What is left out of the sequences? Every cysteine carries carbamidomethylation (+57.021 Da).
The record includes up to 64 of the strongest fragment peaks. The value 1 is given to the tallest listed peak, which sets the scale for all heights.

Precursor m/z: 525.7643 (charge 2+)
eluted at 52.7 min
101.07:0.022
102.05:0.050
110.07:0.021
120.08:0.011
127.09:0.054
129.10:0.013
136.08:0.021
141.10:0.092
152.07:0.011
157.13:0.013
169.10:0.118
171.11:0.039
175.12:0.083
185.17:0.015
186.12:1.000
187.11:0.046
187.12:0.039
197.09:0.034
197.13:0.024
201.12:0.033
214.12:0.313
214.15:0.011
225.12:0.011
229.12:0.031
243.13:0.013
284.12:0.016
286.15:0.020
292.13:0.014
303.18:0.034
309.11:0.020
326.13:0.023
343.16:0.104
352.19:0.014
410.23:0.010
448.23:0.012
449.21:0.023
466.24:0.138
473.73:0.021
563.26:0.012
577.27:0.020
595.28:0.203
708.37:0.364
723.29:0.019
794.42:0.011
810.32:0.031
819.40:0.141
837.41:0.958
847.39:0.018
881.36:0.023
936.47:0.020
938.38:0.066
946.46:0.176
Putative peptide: NVELEYQR
Assignment confidence: high, 99%
Not ruled out: none
Mass error: -0.1 ppm
Observed mass: 1049.514 Da
Stretches of unproven order: none
Marked peaks:
- 101.07: immonium Q
- 102.05: immonium E
- 136.08: immonium Y
- 175.12: y1
- 186.12: a2
- 187.12: a2 isotope
- 197.09: b2-NH3
- 201.12: int. VE-CO
- 214.12: b2
- 225.12: int. EL-H2O
- 229.12: int. VE
- 243.13: int. EL
- 286.15: y2-NH3
- 292.13: int. YQ
- 303.18: y2
- 326.13: b3-NH3
- 343.16: b3
- 449.21: y3-NH3
- 466.24: y3
- 577.27: y4-H2O
- 595.28: y4
- 708.37: y5
- 819.40: y6-H2O
- 837.41: y6
- 936.47: y7
Probably co-isolated: LGASCDWSR [z=2] - b2 171.11, y3 448.23, y4 563.26, y6 810.32, y7 881.36, y8 938.38

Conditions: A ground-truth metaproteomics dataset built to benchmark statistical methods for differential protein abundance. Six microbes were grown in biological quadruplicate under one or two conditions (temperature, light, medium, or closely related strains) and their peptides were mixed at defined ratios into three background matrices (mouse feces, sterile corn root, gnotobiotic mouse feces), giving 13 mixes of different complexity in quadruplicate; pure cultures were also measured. Peptides were generated by digestion with trypsin. Mass spectrometer Orbitrap Exploris 480, fragmentation HCD.